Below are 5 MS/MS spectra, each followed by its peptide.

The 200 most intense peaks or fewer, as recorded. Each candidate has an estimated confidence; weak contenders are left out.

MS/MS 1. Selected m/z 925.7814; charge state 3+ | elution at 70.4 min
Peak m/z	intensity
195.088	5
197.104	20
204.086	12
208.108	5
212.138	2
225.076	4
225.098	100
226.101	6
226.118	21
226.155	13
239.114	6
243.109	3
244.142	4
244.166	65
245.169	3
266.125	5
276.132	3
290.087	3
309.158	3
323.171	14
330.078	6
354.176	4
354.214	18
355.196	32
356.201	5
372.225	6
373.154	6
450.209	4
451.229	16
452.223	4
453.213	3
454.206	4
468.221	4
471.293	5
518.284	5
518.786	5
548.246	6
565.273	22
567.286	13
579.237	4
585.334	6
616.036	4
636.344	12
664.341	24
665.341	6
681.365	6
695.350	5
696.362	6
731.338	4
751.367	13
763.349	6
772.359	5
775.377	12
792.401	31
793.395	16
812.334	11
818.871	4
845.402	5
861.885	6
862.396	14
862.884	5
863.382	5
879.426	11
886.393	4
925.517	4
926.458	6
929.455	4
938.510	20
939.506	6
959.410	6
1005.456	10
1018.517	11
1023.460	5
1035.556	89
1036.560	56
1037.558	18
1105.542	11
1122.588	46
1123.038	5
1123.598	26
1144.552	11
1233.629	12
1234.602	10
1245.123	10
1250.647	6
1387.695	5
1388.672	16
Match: HSPQM(ox)SQFQSLTHQSPPQQNVQPK
P(correct): 98%
Modifications: oxidation on M5 | Elemental formula: C118H183N37O39S | Explained intensity: 72% | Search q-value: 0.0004 | Cleavage: one end was not made by the enzyme
Identified fragments:
- 197.10: a2
- 225.10: b2
- 226.10: b2 M+1
- 226.12: internal PQ
- 226.16: y2-H2O
- 239.11: internal TH
- 243.11: internal QN
- 244.17: y2
- 245.17: y2 M+1
- 266.13: internal HQ
- 276.13: internal QF
- 323.17: internal PPQ
- 354.18: internal PQQ
- 354.21: y3-H2O
- 355.20: y3-NH3
- 356.20: y3-NH3 M+1
- 372.23: y3
- 373.15: internal PQM(ox)
- 450.21: b4
- 451.23: internal PPQQ
- 454.21: internal THQS
- 468.22: internal PQQN
- 471.29: y4
- 518.28: y9^2
- 518.79: y9^2 M+1
- 565.27: internal PPQQN
- 567.29: internal PQQNV
- 579.24: b5-H2O
- 585.33: y5
- 664.34: internal PPQQNV
- 665.34: internal PPQQNV M+1
- 695.35: internal PQQNVQ
- 696.36: y6-NH3
- 763.35: b13^2
- 812.33: b7
- 818.87: b14-NH3^2
- 861.89: b15-H2O^2
- 938.51: y8
- 939.51: y8 M+1
- 959.41: b8
- 1023.46: b18-NH3^2
- 1035.56: y9
- 1036.56: y9 M+1
- 1037.56: y9 M+2
- 1122.59: y10
- 1123.60: y10 M+1
- 1233.63: y11-NH3
- 1250.65: y11
- 1387.70: y12

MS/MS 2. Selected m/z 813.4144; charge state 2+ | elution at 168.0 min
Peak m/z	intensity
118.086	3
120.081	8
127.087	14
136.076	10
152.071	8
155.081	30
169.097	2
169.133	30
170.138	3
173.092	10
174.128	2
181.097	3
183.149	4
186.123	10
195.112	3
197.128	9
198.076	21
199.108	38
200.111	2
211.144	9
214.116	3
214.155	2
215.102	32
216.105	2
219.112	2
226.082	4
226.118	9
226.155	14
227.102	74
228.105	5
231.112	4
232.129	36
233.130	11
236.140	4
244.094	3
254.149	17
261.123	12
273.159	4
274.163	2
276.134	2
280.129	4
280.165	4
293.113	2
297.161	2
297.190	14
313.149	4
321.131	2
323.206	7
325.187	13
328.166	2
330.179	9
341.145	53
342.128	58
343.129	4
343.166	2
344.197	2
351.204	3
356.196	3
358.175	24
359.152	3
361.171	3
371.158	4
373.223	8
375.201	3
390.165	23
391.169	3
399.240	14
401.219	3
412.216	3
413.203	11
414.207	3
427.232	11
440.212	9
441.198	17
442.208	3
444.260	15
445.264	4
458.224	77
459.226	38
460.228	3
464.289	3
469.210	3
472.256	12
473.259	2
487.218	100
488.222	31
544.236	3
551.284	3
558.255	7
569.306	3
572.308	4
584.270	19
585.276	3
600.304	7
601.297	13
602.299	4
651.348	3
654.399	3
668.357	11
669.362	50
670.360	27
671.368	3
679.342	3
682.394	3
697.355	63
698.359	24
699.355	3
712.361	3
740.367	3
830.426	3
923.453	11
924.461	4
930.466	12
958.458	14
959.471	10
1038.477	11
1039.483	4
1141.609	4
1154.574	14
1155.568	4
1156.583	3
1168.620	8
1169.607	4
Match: GPVFAPPYEPLPENV
P(correct): 99%
Modifications: none | Elemental formula: C78H112N16O22 | Explained intensity: 55% | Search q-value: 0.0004 | Cleavage: one end was not made by the enzyme
Identified fragments:
- 118.09: y1
- 120.08: imm. F
- 127.09: a2
- 136.08: imm. Y
- 155.08: b2
- 214.12: y2-H2O
- 215.10: y2-NH3
- 216.11: y2-NH3 M+1
- 226.16: a3
- 232.13: y2
- 233.13: y2 M+1
- 236.14: b3-H2O
- 254.15: b3
- 341.15: internal PEN
- 343.17: y3-H2O
- 344.20: internal PVF
- 358.18: internal PPY
- 361.17: y3
- 373.22: a4
- 390.17: internal PYE
- 391.17: internal PYE M+1
- 401.22: b4
- 440.21: y4-H2O
- 441.20: y4-NH3
- 444.26: a5
- 445.26: a5 M+1
- 458.22: y4
- 459.23: y4 M+1
- 460.23: y4 M+2
- 472.26: b5
- 473.26: b5 M+1
- 487.22: internal PPYE
- 488.22: internal PPYE M+1
- 551.28: internal PLPEN
- 569.31: b6
- 584.27: internal PPYEP
- 585.28: internal PPYEP M+1
- 600.30: internal PYEPL
- 668.36: y6
- 697.36: internal PPYEPL
- 698.36: internal PPYEPL M+1
- 930.47: a9
- 958.46: b9
- 1154.57: y10
- 1155.57: y10 M+1
- 1168.62: b11

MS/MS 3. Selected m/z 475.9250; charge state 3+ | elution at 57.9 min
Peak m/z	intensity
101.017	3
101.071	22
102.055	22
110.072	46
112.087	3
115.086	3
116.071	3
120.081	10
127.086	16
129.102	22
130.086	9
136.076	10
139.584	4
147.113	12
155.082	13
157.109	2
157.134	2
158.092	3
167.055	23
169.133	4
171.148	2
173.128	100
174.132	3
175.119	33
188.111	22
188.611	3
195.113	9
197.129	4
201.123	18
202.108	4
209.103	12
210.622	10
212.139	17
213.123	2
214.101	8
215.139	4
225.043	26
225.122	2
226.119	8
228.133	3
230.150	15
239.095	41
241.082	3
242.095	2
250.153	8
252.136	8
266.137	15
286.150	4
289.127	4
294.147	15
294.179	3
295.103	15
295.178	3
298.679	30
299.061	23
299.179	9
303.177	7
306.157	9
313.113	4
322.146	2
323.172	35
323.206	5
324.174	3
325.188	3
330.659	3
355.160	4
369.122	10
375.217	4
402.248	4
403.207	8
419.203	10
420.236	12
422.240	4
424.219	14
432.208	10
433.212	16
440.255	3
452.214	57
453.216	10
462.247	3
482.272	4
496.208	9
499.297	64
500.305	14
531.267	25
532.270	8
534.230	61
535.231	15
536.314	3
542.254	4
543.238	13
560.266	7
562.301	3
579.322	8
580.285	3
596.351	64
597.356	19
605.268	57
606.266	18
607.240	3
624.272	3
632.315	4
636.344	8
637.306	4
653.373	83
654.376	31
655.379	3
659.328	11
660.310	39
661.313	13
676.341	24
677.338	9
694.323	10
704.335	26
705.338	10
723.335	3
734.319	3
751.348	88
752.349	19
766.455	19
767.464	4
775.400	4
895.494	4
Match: HAPPQELGPPVQR
P(correct): 99%
Modifications: none | Elemental formula: C63H100N20O18 | Explained intensity: 45% | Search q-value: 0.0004 | Cleavage: one end was not made by the enzyme
Identified fragments:
- 101.07: imm. Q
- 102.06: imm. E
- 110.07: imm. H
- 112.09: imm. R-NH3
- 157.11: y1-H2O
- 158.09: y1-NH3
- 175.12: y1
- 202.11: b4^2
- 209.10: b2
- 250.15: y4^2
- 252.14: internal GPP
- 266.14: b5^2
- 286.15: y2-NH3
- 294.18: internal PPV
- 298.68: y5^2
- 299.18: y5^2 M+1
- 303.18: y2
- 306.16: b3
- 322.15: b6-NH3^2
- 323.17: internal PPQ
- 324.17: internal PPQ M+1
- 325.19: internal PVQ
- 330.66: b6^2
- 355.16: internal PQE
- 375.22: y7-NH3^2
- 402.25: y3
- 403.21: b4
- 422.24: internal PPVQ
- 452.21: internal PPQE
- 453.22: internal PPQE M+1
- 482.27: y4-NH3
- 499.30: y4
- 500.31: y4 M+1
- 531.27: b5
- 532.27: b5 M+1
- 562.30: b11^2
- 579.32: y5-NH3
- 596.35: y5
- 597.36: y5 M+1
- 632.32: a6
- 636.34: y6-NH3
- 653.37: y6
- 654.38: y6 M+1
- 655.38: y6 M+2
- 660.31: b6
- 661.31: b6 M+1
- 766.46: y7
- 767.46: y7 M+1
- 895.49: y8

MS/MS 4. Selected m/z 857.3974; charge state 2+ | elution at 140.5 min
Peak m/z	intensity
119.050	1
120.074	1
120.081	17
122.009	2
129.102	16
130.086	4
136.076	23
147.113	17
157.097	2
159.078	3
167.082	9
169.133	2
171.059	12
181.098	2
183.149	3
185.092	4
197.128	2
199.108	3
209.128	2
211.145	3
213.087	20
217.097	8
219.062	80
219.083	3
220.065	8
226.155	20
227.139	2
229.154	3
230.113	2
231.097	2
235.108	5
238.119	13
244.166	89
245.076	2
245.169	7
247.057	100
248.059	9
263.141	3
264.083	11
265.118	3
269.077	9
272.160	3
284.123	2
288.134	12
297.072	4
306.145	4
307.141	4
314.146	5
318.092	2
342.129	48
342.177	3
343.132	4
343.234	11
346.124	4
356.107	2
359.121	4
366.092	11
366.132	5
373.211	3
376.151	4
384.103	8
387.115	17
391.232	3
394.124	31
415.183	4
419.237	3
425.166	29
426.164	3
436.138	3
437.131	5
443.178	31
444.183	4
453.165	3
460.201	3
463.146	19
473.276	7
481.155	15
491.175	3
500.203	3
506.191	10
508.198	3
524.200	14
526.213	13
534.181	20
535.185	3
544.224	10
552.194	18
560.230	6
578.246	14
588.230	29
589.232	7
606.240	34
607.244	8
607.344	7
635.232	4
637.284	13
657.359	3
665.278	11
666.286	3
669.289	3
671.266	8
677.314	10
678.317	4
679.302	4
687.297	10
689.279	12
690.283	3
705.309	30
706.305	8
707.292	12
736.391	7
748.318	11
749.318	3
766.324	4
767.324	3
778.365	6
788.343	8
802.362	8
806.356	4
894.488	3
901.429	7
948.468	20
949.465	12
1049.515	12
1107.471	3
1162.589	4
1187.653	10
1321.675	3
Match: PC(mmts)FSALTPDETYVPK
P(correct): 99%
Modifications: methylthio (MMTS) blocking on C2 | Elemental formula: C77H116N16O24S2 | Explained intensity: 69% | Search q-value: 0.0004
Identified fragments:
- 120.08: imm. F
- 129.10: y1-H2O
- 130.09: y1-NH3
- 136.08: imm. Y
- 147.11: y1
- 159.08: internal SA
- 169.13: internal VP-CO
- 181.10: internal TP-H2O
- 185.09: internal PD-CO
- 197.13: internal VP
- 199.11: internal TP
- 213.09: internal PD
- 217.10: internal FS-H2O
- 219.06: a2
- 220.07: a2 M+1
- 226.16: y2-H2O
- 227.14: y2-NH3
- 231.10: internal ET
- 235.11: internal FS
- 244.17: y2
- 245.08: internal DE
- 245.17: y2 M+1
- 247.06: b2
- 248.06: b2 M+1
- 263.14: internal YV
- 265.12: internal TY
- 269.08: internal C(mmts)F-CO
- 272.16: internal SAL
- 288.13: internal FSA-H2O
- 297.07: internal C(mmts)F
- 306.15: internal FSA
- 342.13: internal PDE
- 343.13: internal PDE M+1
- 343.23: y3
- 346.12: internal DET
- 366.09: internal C(mmts)FS-H2O
- 366.13: a3
- 373.21: internal SALT
- 384.10: internal C(mmts)FS
- 394.12: b3
- 443.18: internal TPDE
- 444.18: internal TPDE M+1
- 453.17: a4
- 463.15: b4-H2O
- 481.16: b4
- 524.20: a5
- 534.18: b5-H2O
- 535.19: b5-H2O M+1
- 552.19: b5
- 606.24: internal PDETY
- 607.24: internal PDETY M+1
- 607.34: y5
- 637.28: a6
- 665.28: b6
- 666.29: b6 M+1
- 705.31: internal PDETYV
- 736.39: y6
- 748.32: b7-H2O
- 749.32: b7-H2O M+1
- 766.32: b7
- 767.32: b7 M+1
- 948.47: y8
- 949.47: y8 M+1
- 1049.52: y9
- 1162.59: y10

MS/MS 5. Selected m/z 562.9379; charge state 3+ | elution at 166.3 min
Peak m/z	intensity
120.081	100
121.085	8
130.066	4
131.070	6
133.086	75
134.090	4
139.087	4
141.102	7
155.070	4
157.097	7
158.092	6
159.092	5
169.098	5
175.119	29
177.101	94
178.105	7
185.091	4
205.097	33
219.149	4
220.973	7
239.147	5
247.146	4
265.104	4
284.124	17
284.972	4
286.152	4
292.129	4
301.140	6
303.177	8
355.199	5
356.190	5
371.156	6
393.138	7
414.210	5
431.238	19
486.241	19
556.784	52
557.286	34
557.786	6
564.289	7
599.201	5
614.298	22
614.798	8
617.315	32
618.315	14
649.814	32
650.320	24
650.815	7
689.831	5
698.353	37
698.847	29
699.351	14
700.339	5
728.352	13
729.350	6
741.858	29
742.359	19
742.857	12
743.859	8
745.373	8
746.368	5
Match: GFSPADVFVQWQQR with a sodium ion in place of a proton (+21.982 Da) (unlocalised)
P(correct): 90%
Identified fragments:
- 120.08: imm. F
- 121.09: imm. F M+1
- 141.10: internal PA-CO
- 157.10: internal SP-CO
- 158.09: y1-NH3
- 159.09: imm. W
- 169.10: internal PA
- 175.12: y1
- 177.10: a2
- 178.11: a2 M+1
- 185.09: internal SP
- 205.10: b2
- 219.15: internal VF-CO
- 247.15: internal VF
- 286.15: y2-NH3
- 292.13: b3
- 303.18: y2
- 393.14: internal SPAD(na)
- 414.21: y3-NH3
- 431.24: y3
- 614.30: y9^2
- 614.80: y9^2 M+1
- 617.32: y4
- 618.32: y4 M+1
- 649.81: y10^2
- 650.32: y10^2 M+1
- 689.83: y11-NH3^2
- 728.35: y5-NH3
- 729.35: y5-NH3 M+1
- 741.86: y12^2
- 742.36: y12^2 M+1
- 742.86: y12^2 M+2
- 745.37: y5

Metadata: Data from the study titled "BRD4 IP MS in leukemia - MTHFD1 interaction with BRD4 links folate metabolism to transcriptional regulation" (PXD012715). Sample organism: Homo sapiens. Experimental condition: strain: MV4-11; material: nuclear extract of leukemia cells; treatment: anti-BRD4 pull-down; extract: BRD4 immunopurification, on-bead digest. Cleavage enzyme: trypsin. Mass spectrometer: Q Exactive. Fragmentation method: HCD.